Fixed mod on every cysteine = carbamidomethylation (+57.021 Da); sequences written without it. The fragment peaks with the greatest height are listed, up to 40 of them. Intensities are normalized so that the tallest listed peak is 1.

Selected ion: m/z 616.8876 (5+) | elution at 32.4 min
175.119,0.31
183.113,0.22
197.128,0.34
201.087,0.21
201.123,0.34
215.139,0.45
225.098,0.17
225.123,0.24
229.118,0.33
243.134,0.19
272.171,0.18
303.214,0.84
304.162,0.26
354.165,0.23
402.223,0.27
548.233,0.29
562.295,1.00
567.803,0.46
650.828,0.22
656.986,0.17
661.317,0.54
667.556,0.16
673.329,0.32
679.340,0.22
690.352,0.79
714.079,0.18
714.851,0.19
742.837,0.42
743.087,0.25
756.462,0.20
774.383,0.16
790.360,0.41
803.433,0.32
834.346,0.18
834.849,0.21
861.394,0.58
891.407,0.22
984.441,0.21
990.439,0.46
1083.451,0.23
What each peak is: 175.119 = y1, 303.214 = y2, 562.295 = y5, 690.352 = y6, 803.433 = y7, 402.223 = y7^2, 650.828 = y12^2, 679.340 = y13^2, 714.851 = y14^2, 229.118 = b2, 984.441 = b9, 673.329 = y6-17, 774.383 = y15-18^2, 548.233 = b10-18^2, 201.123 = a2, 215.139 = internal EL-28, 225.098 = internal SH, 225.123 = internal EL-18, 243.134 = internal EL
Candidates, best first:
#1 LDVSHSDTEESVTDHAGPPSSELQGSDKR [90%]
Molecular formula: C125H198N38O53
Theoretical neutral mass: 3079.3966 Da
Bonds covered: 10 of 28
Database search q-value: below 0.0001
Neutral mass: 3079.402 Da

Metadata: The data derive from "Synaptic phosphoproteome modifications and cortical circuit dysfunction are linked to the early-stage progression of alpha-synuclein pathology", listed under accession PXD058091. The sample analysed here came from Mus musculus. Recorded for this sample: strain: C57; material: sensorimotor cortex homogenate; treatment: alpha-synuclein preformed fibrils; time: 3 months post-injection; extract: phosphopeptide enrichment (PolyMAC). Digestion: trypsin. How were the spectra acquired? On Orbitrap Fusion Lumos, using HCD.